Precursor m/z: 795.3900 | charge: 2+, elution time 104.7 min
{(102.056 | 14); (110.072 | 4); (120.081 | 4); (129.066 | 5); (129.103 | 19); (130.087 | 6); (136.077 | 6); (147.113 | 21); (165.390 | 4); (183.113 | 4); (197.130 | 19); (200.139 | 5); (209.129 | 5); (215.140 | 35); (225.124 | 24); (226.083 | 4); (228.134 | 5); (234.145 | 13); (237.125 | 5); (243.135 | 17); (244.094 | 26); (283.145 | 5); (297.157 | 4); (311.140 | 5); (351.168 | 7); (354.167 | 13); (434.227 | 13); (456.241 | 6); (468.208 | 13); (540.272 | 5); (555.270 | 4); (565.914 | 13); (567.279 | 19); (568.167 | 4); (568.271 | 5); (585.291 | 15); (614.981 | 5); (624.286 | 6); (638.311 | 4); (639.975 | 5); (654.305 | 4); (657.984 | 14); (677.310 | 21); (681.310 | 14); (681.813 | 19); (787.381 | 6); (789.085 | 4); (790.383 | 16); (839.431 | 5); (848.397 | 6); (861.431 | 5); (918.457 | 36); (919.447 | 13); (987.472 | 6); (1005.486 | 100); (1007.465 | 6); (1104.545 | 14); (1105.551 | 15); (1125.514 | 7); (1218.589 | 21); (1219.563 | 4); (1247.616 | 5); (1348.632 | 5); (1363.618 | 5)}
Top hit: ELENVSGALNEAESK 0.99
Mods: none
Elemental formula: C65H108N18O28
Error: +4.7 ppm
Explained intensity: 66%
Taxon: Homo sapiens
Observed mass: 1588.765 Da
Assigned peaks:
| m/z | ion |
|---|---|
| 147.113 | y1 +K |
| 234.145 | y2 +S |
| 434.227 | y4 +AE |
| 677.310 | y6 +NE |
| 861.431 | y8 +AL |
| 918.457 | y9 +G |
| 1005.486 | y10 +S |
| 1104.545 | y11 +V |
| 1218.589 | y12 +N |
| 243.135 | b2 +EL |
| 585.291 | b5 +ENV |
| 129.103 | y1-H2O |
| 130.087 | y1-NH3 |
| 987.472 | y10-H2O |
| 225.124 | b2-H2O |
| 354.167 | b3-H2O |
| 468.208 | b4-H2O |
| 567.279 | b5-H2O |
| 568.271 | b5-NH3 |
| 654.305 | b6-H2O |
| 102.056 | a1 |
| 215.140 | a2 |
| 129.066 | GA internal |
| 200.139 | LN-CO internal |
| 226.083 | EN-H2O internal |
| 228.134 | LN internal |
| 244.094 | EN internal |
| 1105.551 | y11 13C |

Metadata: The specimen is from Homo sapiens. The technique used to fragment the peptides was HCD.